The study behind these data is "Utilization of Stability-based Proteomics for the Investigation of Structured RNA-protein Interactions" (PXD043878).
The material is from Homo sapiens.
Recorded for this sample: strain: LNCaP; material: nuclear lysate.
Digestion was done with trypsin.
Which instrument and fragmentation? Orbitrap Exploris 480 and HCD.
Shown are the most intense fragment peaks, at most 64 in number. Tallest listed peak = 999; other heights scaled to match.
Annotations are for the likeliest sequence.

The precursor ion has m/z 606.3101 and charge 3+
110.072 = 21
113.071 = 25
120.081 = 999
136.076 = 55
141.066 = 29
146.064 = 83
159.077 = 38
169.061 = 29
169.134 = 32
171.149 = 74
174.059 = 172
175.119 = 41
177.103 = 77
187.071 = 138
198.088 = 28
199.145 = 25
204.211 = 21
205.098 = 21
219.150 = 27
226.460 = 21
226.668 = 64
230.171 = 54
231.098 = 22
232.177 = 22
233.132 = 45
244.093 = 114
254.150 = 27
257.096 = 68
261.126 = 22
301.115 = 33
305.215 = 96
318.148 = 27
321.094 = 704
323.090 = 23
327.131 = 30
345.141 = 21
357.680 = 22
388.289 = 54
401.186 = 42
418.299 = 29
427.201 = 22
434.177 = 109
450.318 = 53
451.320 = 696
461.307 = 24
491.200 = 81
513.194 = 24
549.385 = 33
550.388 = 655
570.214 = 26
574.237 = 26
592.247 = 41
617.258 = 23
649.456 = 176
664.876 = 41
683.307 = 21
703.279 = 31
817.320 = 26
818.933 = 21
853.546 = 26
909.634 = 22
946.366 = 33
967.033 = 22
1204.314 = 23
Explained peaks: 451.320 = y1+ +K[TMTpro] | 550.388 = y2+ +V | 649.456 = y3+ +V | 853.546 = y5+ +GF | 174.059 = b1+ +[Acetyl]-M | 321.094 = b2+ +M[Oxidation] | 434.177 = b3+ +L | 491.200 = b4+ +G | 592.247 = b5+ +T | 257.096 = b2-CH4SO+ | 427.201 = b4-CH4SO+ | 574.237 = b5-H2O+ | 703.279 = b6-H2O+ | 817.320 = b8-H2O+ | 946.366 = b9-H2O+ | 146.064 = a1+ | 141.066 = int(GT-H2O) | 159.077 = int(GT) | 169.061 = int(EG-H2O) | 171.149 = int(VV-CO) | 177.103 = int(GF-CO) | 187.071 = int(EG) | 199.145 = int(VV) | 205.098 = int(GF) | 231.098 = int(TE) | 233.132 = int(M[Oxidation]L-CO) | 244.093 = int(EGG) | 261.126 = int(M[Oxidation]L) | 301.115 = int(GGEG) | 318.148 = int(M[Oxidation]LG) | 345.141 = int(GTEG) | 120.081 = Imm-F | 305.215 = cleaved tag
Likeliest peptide: [Acetyl]-MM[Oxidation]LGTEGGEGFVVK[TMTpro]
Assignment confidence: almost certain
Formula: C73[13C]7H130N16[15N]2O25S2; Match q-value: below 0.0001; Source protein: Heterogeneous nuclear ribonucleoprotein H (HNRNPH1, P31943); Position in protein: 1-14; Stretches of unproven order: E6-E9, G10-F11